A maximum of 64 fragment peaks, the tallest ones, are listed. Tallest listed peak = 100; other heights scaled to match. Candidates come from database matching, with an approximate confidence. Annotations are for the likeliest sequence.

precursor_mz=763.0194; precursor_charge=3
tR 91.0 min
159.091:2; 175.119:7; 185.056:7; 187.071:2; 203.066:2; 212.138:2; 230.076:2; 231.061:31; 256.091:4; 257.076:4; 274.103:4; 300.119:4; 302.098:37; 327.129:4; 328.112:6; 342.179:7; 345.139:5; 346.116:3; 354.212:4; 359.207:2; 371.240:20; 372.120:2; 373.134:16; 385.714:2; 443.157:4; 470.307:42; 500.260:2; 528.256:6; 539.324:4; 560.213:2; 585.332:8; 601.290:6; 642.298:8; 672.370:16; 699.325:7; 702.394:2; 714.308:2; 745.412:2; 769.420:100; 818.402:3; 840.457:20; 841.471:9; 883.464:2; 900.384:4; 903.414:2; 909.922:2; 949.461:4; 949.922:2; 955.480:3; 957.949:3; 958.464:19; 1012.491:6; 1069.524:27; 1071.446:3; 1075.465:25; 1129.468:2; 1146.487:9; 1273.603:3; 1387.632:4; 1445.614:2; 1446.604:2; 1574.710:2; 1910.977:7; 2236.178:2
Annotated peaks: 159.091 = imm(W); 175.119 = y1; 187.071 = int. DA; 203.066 = a2; 230.076 = int. GGD; 231.061 = b2; 274.103 = a3; 300.119 = int. PSD; 302.098 = b3; 342.179 = int. PPF; 345.139 = a4; 354.212 = y3-NH3; 371.240 = y3; 373.134 = b4; 470.307 = y4; 528.256 = int. PPFW; 585.332 = y5; 642.298 = int. PPFWN; 672.370 = y6; 699.325 = int. PPFWNG; 714.308 = b7; 769.420 = y7; 840.457 = y8; 900.384 = b8; 955.480 = y9; 957.949 = y18++; 1012.491 = y10; 1069.524 = y11; 1071.446 = b10; 1273.603 = y13
Candidate sequences: {"N[+0.9840]DAAPPFWNGFGGDAPSDVPVR": "98%"}
Modifications: deamidation on N1
Molecular formula: C103H143N27O33
Calculated monoisotopic mass: 2286.0342 Da
Intensity explained: 72%
Cleavages seen: 17 of 21
Protein match: cAMP-dependent protein kinase regulatory subunit (SMACR_03233, A0A8S9A2G6)
Location: 51-72
Precursor neutral mass: 2286.036 Da

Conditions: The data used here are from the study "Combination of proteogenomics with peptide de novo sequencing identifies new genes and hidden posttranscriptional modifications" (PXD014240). In terms of species, the sample is from Sordaria macrospora. Sample details: strain: R19027 (wild type); genotype: wild type; genome: PRJNA391581; material: mycelium; time: 7 days; medium: BMM liquid medium; method: trypsin digestion, pH 8. The digest was prepared with trypsin.